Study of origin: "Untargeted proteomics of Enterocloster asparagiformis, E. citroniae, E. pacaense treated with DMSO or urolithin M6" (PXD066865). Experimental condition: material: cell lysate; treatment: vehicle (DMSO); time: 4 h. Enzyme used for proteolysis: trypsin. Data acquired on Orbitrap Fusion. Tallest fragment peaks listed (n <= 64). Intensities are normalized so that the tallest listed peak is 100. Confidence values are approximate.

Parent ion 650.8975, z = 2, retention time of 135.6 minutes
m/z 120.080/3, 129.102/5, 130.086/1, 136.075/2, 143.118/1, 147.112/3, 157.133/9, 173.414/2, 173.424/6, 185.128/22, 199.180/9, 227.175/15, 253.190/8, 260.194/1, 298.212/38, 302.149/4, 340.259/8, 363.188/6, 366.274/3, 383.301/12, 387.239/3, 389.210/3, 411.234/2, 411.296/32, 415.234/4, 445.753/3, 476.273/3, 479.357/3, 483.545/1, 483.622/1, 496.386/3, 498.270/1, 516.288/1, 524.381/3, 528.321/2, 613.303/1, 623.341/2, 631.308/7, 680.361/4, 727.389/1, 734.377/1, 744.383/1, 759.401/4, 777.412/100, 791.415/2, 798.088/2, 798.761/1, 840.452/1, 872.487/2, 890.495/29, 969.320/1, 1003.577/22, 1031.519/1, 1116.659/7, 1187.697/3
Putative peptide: IAILLPGFITDK
Probability: 99%
Mods: none
Calculated monoisotopic mass: 1299.7802 Da
Share of listed intensity explained: 88%
Residues the ladder does not order: T10-D11
Identified fragments: y7 777.412; b3 298.212; b4 411.296; y8 890.495; b2 185.128; y9 1003.577; internal IL 227.175; a4 383.301; a2 157.133; internal IL-CO 199.180; internal ILL 340.259; internal PGFITD 631.308; y10 1116.659; y3 363.188; y1-H2O 129.102; y7-H2O 759.401; internal PGF 302.149; y6 680.361; internal LPGF 415.234; imm. F 120.080; y7++ 389.210; y11 1187.697; a5 496.386; b5 524.381; y1 147.112; y8++ 445.753; y4 476.273; y8-H2O 872.487; y5 623.341; y1-NH3 130.086